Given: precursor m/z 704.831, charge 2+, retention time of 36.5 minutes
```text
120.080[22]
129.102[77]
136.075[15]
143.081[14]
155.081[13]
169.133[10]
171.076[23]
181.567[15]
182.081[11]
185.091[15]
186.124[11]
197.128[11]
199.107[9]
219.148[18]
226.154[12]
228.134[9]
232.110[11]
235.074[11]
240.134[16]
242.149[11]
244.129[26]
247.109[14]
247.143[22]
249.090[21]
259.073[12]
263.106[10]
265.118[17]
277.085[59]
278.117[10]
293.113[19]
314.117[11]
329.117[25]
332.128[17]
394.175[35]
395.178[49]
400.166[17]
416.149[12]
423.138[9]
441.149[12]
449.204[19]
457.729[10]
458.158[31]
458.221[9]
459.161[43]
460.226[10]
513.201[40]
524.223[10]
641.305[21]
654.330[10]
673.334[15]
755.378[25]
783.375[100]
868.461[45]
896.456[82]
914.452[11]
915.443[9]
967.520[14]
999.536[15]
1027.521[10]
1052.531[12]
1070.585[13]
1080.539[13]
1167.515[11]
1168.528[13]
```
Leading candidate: SRPNAQELPSM(+15.99)Y (confident)
Modified residues: oxidation on M11
Molecular formula: C59H93N17O21S
Calculated mass: 1407.6453 Da
Share of listed intensity explained: 33%
Cleavages seen: 6 of 11
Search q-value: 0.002
Protein: Prohibitin-2 (PHB2, Q99623)
Protein positions: 110-121
Taxon: Homo sapiens
Precursor neutral mass: 1407.647 Da
Stretches of unproven order: S1-Q6
Peaks accounted for: 136.075 -> immonium Y; 182.081 -> y1; 265.118 -> y2-CH4SO; 314.117 -> internal PSM(+15.99)-H2O; 329.117 -> y2; 332.128 -> internal PSM(+15.99); 416.149 -> y3; 449.204 -> y4-CH4SO; 513.201 -> y4; 654.330 -> b6; 755.378 -> a7; 783.375 -> b7; 868.461 -> a8; 896.456 -> b8; 1080.539 -> b10

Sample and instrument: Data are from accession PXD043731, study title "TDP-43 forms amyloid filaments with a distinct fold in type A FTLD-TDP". Organism(s): Homo sapiens. Protease: chymotrypsin. Instrument and fragmentation method: Orbitrap Eclipse, HCD.